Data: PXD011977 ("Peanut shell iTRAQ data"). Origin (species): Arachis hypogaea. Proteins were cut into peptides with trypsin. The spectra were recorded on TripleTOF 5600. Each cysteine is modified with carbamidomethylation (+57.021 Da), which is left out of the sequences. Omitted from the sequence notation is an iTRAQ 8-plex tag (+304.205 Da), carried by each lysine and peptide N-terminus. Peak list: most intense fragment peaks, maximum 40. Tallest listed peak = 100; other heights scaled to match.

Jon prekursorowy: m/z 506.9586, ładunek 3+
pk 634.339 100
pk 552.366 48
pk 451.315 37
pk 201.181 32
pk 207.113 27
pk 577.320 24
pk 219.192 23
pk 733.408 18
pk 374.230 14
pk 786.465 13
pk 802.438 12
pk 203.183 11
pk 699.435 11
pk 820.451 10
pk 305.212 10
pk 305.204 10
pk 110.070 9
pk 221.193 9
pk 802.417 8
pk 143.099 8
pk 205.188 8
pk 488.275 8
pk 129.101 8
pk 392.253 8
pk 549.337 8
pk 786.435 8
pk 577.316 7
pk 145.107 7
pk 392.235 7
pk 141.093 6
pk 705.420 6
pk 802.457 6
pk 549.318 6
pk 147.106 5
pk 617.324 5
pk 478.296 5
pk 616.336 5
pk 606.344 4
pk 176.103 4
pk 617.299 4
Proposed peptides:
* SNAGVSFTK, probability 0.99
Mods: only the fixed ones | Theoretical neutral mass: 1517.8663 Da | Matched intensity: 58% | Bond coverage: 6 of 8 | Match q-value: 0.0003 | Stretches of unproven order: S1-A3
Labelled peaks: y1 = 451.315, y2 = 552.366, y3 = 699.435, y4 = 786.465, b3 = 577.320, b4 = 634.339, b5 = 733.408, b6 = 820.451, b2-H2O = 488.275, b4-H2O = 616.336, b4-NH3 = 617.324, b6-H2O = 802.438, a2 = 478.296, a3 = 549.337, a4 = 606.344, a5 = 705.420, intact tag = 305.212